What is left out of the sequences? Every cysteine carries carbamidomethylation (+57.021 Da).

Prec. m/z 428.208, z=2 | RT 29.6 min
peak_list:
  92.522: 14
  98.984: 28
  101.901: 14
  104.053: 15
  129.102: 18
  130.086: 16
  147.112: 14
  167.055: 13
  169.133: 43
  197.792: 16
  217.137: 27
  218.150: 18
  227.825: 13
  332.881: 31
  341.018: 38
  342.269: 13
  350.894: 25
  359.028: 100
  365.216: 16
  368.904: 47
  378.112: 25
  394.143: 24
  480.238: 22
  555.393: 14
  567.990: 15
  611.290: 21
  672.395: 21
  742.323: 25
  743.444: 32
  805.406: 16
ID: IMMDFAK
P(correct): 99%
Not ruled out: none found
Monoisotopic mass: 854.4030 Da; Share of listed intensity explained: 33%; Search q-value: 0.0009
Ion assignments: [(104.053, "M immonium"), (129.102, "y1-H2O"), (130.086, "y1-NH3"), (147.112, "y1"), (217.137, "a2"), (218.150, "y2"), (365.216, "y3"), (378.112, "internal MMD"), (394.143, "internal MDF"), (480.238, "y4"), (611.290, "y5"), (742.323, "y6")]

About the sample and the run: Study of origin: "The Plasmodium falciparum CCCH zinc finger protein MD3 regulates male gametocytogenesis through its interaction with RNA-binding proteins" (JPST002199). Experimental condition: organism: Plasmodium falciparum. The protein sample was treated with trypsin for digestion. For these spectra the fragmentation method was HCD.